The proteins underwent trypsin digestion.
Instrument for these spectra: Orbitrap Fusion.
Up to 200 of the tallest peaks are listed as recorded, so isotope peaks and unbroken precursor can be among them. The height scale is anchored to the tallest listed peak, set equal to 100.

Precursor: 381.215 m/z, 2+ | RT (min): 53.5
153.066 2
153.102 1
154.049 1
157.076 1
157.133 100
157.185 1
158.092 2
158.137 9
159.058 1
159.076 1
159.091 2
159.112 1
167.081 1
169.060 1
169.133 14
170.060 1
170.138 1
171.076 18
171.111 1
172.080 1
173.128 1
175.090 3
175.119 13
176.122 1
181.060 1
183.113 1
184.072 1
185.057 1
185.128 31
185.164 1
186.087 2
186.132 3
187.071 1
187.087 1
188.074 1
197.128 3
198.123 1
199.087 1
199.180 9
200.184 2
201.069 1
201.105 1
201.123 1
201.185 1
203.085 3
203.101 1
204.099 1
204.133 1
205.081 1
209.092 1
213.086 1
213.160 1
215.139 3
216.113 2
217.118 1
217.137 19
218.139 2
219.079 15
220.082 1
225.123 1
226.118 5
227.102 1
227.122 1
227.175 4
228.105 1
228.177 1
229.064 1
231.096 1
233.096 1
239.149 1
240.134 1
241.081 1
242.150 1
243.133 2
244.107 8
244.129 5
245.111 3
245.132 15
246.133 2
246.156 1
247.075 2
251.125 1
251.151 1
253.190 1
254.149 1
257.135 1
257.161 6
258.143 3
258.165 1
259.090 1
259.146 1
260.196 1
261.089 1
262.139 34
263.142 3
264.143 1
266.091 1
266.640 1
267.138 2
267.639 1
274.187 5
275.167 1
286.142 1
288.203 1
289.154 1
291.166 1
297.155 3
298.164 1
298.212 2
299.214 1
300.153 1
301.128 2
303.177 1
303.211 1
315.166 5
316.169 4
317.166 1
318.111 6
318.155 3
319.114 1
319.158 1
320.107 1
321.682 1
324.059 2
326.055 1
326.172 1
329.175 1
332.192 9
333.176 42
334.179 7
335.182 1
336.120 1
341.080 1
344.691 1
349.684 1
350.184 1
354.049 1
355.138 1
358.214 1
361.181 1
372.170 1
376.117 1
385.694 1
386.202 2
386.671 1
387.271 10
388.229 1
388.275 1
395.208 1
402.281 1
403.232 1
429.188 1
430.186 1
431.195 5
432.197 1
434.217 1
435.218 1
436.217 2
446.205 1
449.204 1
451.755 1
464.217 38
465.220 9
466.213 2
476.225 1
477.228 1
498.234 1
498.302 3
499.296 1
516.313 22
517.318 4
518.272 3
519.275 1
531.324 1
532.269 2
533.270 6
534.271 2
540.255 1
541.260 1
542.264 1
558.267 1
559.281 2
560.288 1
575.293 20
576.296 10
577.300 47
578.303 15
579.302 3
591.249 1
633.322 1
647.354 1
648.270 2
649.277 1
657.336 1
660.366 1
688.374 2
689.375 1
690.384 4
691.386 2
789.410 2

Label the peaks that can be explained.
a2 = 157.133, a2 13C = 158.137, internal-AD-CO = 159.076, internal-MA-CO = 175.090, b2 = 185.128, b2 13C = 186.132, internal-AD = 187.071, internal-AD 13C = 188.074, internal-LL-CO = 199.180, internal-LL-CO 13C = 200.184, internal-MA = 203.085, internal-LM-CO = 217.137, internal-LM-CO 13C = 218.139, internal-LL = 227.175, internal-LL 13C = 228.177, y2-H2O = 244.129, internal-LM = 245.132, internal-LM 13C = 246.133, y2 = 262.139, y2 13C = 263.142, y2 13C2 = 264.143, y5++ = 289.154, b3 = 298.212, b3 13C = 299.214, y3-H2O = 315.166, internal-LMA = 316.169, internal-MAD = 318.111, internal-MAD 13C = 319.114, y3 = 333.176, y3 13C = 334.179, y3 13C2 = 335.182, internal-LLM = 358.214, internal-LMAD = 431.195, internal-LMAD 13C = 432.197, y4-H2O = 446.205, y4 = 464.217, y4 13C = 465.220, y5 = 577.300, y5 13C = 578.303, y5 13C2 = 579.302, y6 = 690.384, y6 13C = 691.386

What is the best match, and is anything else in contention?
#1 ALLMADK 99%
Another precursor seems to contribute: ALGWGQK/2 at m/z 380.21, with b3 = 242.150, y3 = 332.192, y4 = 518.272, y5 = 575.293, y6 = 688.374